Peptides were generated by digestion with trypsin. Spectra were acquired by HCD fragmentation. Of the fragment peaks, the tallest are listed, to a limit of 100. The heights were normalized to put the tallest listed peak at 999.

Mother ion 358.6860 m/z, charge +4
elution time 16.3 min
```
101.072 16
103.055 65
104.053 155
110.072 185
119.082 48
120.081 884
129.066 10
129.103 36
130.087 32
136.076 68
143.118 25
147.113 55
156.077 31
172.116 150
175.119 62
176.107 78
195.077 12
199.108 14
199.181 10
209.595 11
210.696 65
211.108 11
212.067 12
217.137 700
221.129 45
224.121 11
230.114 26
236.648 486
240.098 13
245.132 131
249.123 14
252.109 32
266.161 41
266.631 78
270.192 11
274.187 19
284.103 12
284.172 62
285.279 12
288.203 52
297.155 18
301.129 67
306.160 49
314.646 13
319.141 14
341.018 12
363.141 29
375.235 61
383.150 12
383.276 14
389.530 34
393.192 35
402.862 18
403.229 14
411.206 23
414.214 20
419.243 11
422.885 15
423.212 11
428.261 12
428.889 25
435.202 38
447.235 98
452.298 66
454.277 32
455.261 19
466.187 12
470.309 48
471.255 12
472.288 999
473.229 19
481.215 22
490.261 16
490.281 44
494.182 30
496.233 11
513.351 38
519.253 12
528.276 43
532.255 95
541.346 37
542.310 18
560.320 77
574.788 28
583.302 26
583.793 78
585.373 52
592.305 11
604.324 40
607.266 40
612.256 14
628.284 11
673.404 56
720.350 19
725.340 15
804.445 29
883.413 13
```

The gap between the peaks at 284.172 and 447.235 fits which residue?
The match is tyrosine (Y): gap 163.063, residue mass 163.063.

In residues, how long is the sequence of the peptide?
Its length is 11 residues.

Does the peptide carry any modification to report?
No, none.

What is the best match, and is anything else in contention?
FTQNHMLIYHK - very high, 99%

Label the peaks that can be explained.
Q immonium 101.07; M immonium 104.05; H immonium 110.07; F immonium 120.08; y1-H2O 129.10; y1-NH3 130.09; Y immonium 136.08; y1 147.11; a2 221.13; y3++ 224.12; b2 249.12; y2-H2O 266.16; y2 284.17; b5++ 314.65; NHM internal 383.15; IYH internal 414.21; y10+++ 428.89; y3 447.24; y7++ 471.26; TQNH internal 481.22; NHML internal 496.23; y8++ 528.28; y4-H2O 542.31; y4 560.32; b9++ 574.79; y9-NH3++ 583.79; y9++ 592.31; b5 628.28; y5 673.40; y6 804.45

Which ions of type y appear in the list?
y1, y2, y3, y4, y5, y6, y7, y8, y9 and y10.

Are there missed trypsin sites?
No missed sites.